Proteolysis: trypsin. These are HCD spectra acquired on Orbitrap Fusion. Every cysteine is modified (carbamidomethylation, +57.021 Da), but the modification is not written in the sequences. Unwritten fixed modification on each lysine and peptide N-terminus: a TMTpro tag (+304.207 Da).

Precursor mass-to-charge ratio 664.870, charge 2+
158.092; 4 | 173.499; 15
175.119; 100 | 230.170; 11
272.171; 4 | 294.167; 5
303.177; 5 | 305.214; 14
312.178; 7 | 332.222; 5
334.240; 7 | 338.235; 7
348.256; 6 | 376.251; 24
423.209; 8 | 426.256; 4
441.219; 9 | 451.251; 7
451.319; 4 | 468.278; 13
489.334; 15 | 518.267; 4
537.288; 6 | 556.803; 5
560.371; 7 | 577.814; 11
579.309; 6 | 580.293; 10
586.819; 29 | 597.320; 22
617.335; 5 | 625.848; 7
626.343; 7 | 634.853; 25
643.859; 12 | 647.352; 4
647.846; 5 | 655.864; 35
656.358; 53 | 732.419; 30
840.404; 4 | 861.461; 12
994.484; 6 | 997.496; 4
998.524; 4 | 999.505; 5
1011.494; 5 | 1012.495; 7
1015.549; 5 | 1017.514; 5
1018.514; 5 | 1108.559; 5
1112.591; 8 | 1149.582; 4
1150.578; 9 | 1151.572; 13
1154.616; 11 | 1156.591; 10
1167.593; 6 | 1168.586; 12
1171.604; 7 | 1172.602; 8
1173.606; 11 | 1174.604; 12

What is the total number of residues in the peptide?
The peptide is 9 residues long.

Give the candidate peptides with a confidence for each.
AIAGDEHRR [99%]

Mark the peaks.
175.119 y1 +R, 468.278 y3 +HR, 597.320 y4 +E, 840.404 y7 +AGD, 376.251 b1 +A, 489.334 b2 +I, 560.371 b3 +A, 732.419 b5 +GD, 861.461 b6 +E, 998.524 b7 +H, 1154.616 b8 +R, 577.814 b8++, 158.092 y1-NH3, 451.251 y3-NH3, 579.309 y4-H2O, 580.293 y4-NH3, 348.256 a1, 655.864 p-H2O++, 656.358 p-NH3++, 294.167 int. HR, 423.209 int. EHR, 305.214 intact tag

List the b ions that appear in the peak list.
b1, b2, b3, b5, b6, b7 and b8.

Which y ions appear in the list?
y1, y3, y4 and y7.